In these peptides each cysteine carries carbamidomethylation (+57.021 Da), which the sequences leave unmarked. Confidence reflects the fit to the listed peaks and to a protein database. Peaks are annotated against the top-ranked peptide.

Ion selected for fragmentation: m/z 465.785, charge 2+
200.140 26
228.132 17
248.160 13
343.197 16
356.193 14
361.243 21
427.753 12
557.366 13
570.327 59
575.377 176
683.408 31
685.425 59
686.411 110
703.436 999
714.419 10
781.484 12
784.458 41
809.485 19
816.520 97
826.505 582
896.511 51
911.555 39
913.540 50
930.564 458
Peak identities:
248.160: y2 +TK
361.243: y3 +I
575.377: y4 +K(+86.04)
703.436: y5 +Q
816.520: y6 +I
228.132: b2 +NI
356.193: b3 +Q
570.327: b4 +K(+86.04)
683.408: b5 +I
784.458: b6 +T
557.366: y4-18
685.425: y5-18
686.411: y5-17
200.140: a2
930.564: parent
343.197: internal QK(+86.04)
Candidate sequences:
1. NIQK(+86.04)ITK, 0.90
Modifications: hydroxyisobutyrylation on K4
Calculated mass: 929.5546 Da
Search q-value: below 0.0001
Protein: ATP synthase F(1) complex subunit gamma, mitochondrial (Atp5f1c, Q91VR2)
Protein positions: 40-46
Species: Mus musculus
Observed mass: 929.555 Da

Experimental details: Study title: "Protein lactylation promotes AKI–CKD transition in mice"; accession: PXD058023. Taxon: Mus musculus. Experimental condition: material: kidney. Protein cleavage by trypsin. The measurements were made on timsTOF Pro. The peak lists were processed by MaxQuant, which moves fragments of known charge to their 1+ m/z.